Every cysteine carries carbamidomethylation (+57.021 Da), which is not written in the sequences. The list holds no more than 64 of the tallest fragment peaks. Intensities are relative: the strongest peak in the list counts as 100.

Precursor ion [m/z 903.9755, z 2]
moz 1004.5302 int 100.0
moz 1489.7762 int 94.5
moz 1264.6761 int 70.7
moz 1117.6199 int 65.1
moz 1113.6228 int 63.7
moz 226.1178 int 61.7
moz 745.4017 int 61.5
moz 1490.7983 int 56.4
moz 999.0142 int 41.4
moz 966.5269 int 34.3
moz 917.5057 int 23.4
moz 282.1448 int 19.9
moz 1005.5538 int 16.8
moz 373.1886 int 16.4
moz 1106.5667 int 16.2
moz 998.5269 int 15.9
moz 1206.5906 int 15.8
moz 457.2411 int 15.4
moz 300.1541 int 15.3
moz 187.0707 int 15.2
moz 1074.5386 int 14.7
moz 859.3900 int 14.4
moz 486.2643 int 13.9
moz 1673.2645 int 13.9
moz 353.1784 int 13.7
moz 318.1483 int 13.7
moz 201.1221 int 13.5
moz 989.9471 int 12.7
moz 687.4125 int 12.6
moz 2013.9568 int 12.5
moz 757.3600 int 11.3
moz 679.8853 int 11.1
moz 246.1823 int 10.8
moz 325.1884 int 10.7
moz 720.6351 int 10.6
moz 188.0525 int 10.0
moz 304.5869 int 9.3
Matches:
1. LGM[Oxidation]PQFLSTEAQSLLR | 90%
Formula: C79H131N21O25S
Theoretical neutral mass: 1805.9346 Da
Explained intensity: 52%
Bond coverage: 6 of 15
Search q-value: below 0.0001
Source protein: Ribosomal protein S6 kinase alpha-1 (Rps6ka1, P18653)
Taxon: Mus musculus
Order taken from the database: L1-M3, P4-Q5, T9-E10, A11-R16
Matched peaks: {"201.1221": "int. LS", "226.1178": "int. PQ", "318.1483": "b3", "373.1886": "int. PQF", "687.4125": "y6", "745.4017": "y13^2", "917.5057": "y8", "1004.5302": "y9", "1117.6199": "y10", "1264.6761": "y11", "1489.7762": "y13"}

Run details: Sample source (organism): Mus musculus. Conditions of this sample: strain: Pkd1 flox/flox; Pax8rtTA; TetOCre; material: primary kidney cell culture; extract: anti-Anks3 immunoprecipitate, 75 kDa gel band. Cleaved with trypsin. Note that the instrument was Q Exactive Plus.